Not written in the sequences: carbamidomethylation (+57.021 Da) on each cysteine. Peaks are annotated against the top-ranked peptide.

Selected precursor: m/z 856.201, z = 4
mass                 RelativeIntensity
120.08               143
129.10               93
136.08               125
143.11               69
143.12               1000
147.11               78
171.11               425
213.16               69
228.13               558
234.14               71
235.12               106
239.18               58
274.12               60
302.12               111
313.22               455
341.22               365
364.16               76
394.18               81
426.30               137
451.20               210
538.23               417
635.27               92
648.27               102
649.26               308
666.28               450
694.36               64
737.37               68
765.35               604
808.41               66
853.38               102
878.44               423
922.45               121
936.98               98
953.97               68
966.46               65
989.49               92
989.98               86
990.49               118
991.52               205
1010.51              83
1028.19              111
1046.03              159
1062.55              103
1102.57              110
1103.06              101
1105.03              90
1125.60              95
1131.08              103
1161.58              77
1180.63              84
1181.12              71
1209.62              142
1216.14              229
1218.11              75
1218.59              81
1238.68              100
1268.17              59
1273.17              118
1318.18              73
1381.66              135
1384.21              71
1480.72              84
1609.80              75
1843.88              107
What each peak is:
- y1, 147.11
- y2, 234.14
- y3, 394.18
- y4, 451.20
- y5, 538.23
- y6, 666.28
- y7, 765.35
- y8, 878.44
- y9, 991.52
- y10, 1062.55
- y11, 1209.62
- y13, 1381.66
- y14, 1480.72
- y15, 1609.80
- y17, 1843.88
- y17 2+, 922.45
- y20 2+, 1105.03
- y21 2+, 1161.58
- y22 2+, 1218.11
- y24 2+, 1318.18
- b2, 171.11
- b3, 228.13
- b4, 341.22
- b22 2+, 1180.63
- b23 2+, 1216.14
- y1-H2O, 129.10
- y6-H2O, 648.27
- y6-NH3, 649.26
- a2, 143.12
- a4, 313.22
- internal VL, 213.16
- internal PH, 235.12
- internal PHE, 364.16
- internal PHEVGD, 635.27
- immonium F, 120.08
Best match: GLGILTTMTVLLHEVPHEVGDFAILVQSGCSK
Reliability: near certain
PTMs: only the fixed ones
Chemical formula: C152H249N39O46S2
Calculated mass: 3420.7785 Da
Protein: Zinc transporter SLC39A7 (Slc39a7, Q31125)
Location: 353-384
Species: Mus musculus
Neutral mass: 3420.775 Da

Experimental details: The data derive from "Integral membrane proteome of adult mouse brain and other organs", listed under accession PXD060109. The biological material was derived from Mus musculus. Proteolysis was carried out with trypsin.